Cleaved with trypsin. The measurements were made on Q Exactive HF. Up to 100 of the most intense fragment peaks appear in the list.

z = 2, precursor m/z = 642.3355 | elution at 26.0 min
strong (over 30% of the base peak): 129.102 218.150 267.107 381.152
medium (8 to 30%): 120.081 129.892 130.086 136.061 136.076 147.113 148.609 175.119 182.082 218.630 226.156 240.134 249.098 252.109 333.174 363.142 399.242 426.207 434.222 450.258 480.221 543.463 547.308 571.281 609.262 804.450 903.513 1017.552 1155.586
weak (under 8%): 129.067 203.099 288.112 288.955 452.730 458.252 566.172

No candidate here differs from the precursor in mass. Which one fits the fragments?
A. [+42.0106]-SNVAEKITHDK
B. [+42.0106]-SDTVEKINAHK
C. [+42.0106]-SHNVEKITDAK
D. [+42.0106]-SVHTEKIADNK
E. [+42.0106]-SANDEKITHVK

C = [+42.0106]-SHNVEKITDAK.

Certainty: high
Assignments: y1-H2O+ 129.102, y1-NH3+ 130.086, y1+ 147.113, y2+ 218.150, b2-H2O+ 249.098, HN internal 252.109, b2+ 267.107, y3+ 333.174, b3-H2O+ 363.142, b3+ 381.152, y4+ 434.222, b4+ 480.221, y5+ 547.308, b5+ 609.262, y7+ 804.450, y8+ 903.513, y9+ 1017.552